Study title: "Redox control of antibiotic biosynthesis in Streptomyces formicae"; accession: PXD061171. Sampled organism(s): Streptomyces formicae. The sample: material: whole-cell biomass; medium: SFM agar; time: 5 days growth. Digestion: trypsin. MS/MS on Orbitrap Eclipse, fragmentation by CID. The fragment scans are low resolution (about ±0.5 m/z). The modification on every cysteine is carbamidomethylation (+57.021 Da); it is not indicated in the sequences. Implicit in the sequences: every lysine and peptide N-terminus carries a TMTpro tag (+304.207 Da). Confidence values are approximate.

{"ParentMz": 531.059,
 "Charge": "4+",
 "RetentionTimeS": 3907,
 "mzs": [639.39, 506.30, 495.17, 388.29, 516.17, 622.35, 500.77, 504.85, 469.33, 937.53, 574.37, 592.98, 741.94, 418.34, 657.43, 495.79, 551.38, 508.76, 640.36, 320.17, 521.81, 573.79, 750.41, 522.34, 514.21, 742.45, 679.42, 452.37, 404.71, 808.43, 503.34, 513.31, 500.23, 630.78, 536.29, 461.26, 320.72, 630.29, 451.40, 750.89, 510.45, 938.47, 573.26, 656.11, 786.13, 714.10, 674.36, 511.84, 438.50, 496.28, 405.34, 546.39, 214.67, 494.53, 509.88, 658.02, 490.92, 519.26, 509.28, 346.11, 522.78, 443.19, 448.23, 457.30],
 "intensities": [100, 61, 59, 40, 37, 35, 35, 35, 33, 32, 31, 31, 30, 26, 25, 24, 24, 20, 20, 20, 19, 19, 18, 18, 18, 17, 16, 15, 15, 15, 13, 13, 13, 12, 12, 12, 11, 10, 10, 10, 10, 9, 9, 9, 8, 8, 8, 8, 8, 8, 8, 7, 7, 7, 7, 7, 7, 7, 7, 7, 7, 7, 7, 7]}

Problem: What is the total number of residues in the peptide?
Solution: 13 amino acid residues.

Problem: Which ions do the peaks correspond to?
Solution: {"320.17": "y5++", "443.19": "y3", "452.37": "b1", "469.33": "b6++", "500.77": "y10+++", "536.29": "y6++", "551.38": "b2", "592.98": "y7++", "622.35": "b3", "639.39": "y5", "640.36": "y5 isotope", "657.43": "y8++", "679.42": "b4", "750.41": "y10++", "786.13": "y11++", "808.43": "b5", "937.53": "b6", "938.47": "b6 isotope"}

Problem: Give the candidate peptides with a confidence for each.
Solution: {"FVAGEEIKPVHMR": "99%"}